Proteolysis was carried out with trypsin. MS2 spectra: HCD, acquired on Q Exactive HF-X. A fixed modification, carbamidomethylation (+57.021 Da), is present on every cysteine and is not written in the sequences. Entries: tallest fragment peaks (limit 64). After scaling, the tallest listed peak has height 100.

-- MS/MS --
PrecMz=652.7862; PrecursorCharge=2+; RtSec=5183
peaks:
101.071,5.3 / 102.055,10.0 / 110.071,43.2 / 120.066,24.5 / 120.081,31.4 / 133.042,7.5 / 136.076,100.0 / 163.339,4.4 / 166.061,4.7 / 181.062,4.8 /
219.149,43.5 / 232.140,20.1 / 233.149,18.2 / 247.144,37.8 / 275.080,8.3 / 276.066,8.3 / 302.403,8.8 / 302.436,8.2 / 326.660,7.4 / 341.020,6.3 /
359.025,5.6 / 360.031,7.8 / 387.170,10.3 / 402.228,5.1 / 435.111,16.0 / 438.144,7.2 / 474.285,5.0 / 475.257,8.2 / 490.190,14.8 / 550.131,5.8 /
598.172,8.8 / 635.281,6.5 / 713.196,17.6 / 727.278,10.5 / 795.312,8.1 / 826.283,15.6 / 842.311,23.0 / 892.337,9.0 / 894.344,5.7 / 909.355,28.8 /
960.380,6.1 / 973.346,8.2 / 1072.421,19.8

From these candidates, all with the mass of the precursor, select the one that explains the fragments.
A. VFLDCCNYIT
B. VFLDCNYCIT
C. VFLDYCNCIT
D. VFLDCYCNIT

(A)

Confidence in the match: 0.99
Peak annotations:
| m/z | ion |
|---|---|
| 120.066 | y(1) +T |
| 233.149 | y(2) +I |
| 247.144 | b(2) +VF |
| 475.257 | b(4) +LD |
| 635.281 | b(5) +C |
| 795.312 | b(6) +C |
| 909.355 | b(7) +N |
| 1072.421 | b(8) +Y |
| 102.055 | y(1)-H2O |
| 892.337 | b(7)-NH3 |
| 219.149 | a(2) |
| 275.080 | internal CN |
| 276.066 | internal DC |
| 435.111 | internal CCN |
| 438.144 | internal CNY |
| 598.172 | internal CCNY |
| 120.081 | imm(F) |
| 133.042 | imm(C(cam)) |
| 136.076 | imm(Y) |